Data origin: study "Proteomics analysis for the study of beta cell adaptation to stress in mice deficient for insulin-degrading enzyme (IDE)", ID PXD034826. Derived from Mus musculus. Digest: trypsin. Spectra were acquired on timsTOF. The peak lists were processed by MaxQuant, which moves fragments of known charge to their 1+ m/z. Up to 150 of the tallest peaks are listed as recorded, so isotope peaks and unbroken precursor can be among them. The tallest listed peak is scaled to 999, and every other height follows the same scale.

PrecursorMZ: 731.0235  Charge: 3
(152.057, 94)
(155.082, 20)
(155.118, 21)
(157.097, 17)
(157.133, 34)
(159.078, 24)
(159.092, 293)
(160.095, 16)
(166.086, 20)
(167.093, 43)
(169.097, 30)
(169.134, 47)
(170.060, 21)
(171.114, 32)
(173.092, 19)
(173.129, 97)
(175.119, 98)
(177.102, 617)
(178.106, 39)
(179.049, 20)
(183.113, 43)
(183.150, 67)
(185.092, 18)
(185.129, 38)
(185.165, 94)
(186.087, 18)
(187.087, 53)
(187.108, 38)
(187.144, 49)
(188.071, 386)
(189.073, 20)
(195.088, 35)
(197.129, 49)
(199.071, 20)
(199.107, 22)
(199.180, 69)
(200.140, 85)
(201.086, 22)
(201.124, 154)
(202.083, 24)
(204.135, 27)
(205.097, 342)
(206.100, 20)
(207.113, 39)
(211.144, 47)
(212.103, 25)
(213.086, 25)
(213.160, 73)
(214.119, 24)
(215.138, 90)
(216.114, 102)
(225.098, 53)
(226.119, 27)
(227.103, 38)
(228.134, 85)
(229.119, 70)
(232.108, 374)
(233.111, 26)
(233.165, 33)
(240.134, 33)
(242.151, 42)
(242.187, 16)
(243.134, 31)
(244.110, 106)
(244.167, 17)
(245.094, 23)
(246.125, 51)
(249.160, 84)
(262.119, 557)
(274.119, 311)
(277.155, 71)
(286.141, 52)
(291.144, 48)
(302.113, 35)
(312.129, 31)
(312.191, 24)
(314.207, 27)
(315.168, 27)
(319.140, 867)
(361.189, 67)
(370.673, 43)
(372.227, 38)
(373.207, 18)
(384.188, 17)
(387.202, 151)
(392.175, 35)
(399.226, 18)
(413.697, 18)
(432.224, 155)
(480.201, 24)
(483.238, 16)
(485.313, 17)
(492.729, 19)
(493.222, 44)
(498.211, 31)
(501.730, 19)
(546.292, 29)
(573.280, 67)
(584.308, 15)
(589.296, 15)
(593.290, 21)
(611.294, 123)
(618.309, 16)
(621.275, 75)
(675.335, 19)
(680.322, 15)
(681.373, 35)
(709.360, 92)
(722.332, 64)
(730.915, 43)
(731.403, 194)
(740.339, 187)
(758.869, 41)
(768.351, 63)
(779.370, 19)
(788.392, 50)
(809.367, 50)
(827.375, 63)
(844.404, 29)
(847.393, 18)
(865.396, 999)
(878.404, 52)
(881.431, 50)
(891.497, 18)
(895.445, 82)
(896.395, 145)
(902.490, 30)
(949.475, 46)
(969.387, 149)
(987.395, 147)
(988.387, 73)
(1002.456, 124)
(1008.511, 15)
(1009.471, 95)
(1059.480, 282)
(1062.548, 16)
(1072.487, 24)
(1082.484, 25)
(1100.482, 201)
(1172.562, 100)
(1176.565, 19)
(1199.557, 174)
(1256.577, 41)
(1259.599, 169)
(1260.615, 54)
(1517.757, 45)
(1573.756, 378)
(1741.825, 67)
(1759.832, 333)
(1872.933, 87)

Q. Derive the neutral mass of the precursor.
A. A neutral mass of 2190.049 Da follows from (m/z − 1.00728) × 3.

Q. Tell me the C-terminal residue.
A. Arginine, i.e. R.

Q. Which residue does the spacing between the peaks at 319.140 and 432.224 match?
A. The peaks are 113.084 apart, matching leucine or isoleucine (L/I) with residue mass 113.084.

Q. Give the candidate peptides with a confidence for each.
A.
1) (cam)-FNIWGGSLSLGHPFGATGC(cam)R, probability 0.85

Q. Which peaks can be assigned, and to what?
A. 175.12 = y1; 392.18 = y3; 493.22 = y4; 621.28 = y6; 768.35 = y7; 865.40 = y8; 1002.46 = y9; 501.73 = y9(2+); 1059.48 = y10; 1172.56 = y11; 1259.60 = y12; 758.87 = y15(2+); 1573.76 = y16; 1759.83 = y17; 1872.93 = y18; 205.10 = b1; 319.14 = b2; 432.22 = b3; 618.31 = b4; 274.12 = y5-NH3(2+); 847.39 = y8-H2O; 492.73 = y9-H2O(2+); 1741.83 = y17-H2O; 302.11 = b2-NH3; 177.10 = a1; 291.14 = a2; 155.08 = internal AT-H2O; 159.08 = internal TG; 167.09 = internal GH-CO; 171.11 = internal LG; 173.09 = internal AT; 173.13 = internal SL-CO; 183.11 = internal SL-H2O; 195.09 = internal GH; 200.14 = internal NI-CO; 201.12 = internal SL; 202.08 = internal GGS; 216.11 = internal WG-CO; 228.13 = internal NI; 244.11 = internal WG; 314.21 = internal LSL; 315.17 = internal GGSL; 159.09 = W immonium; 160.10 = W immonium+i; 178.11 = a1+i; 206.10 = b1+i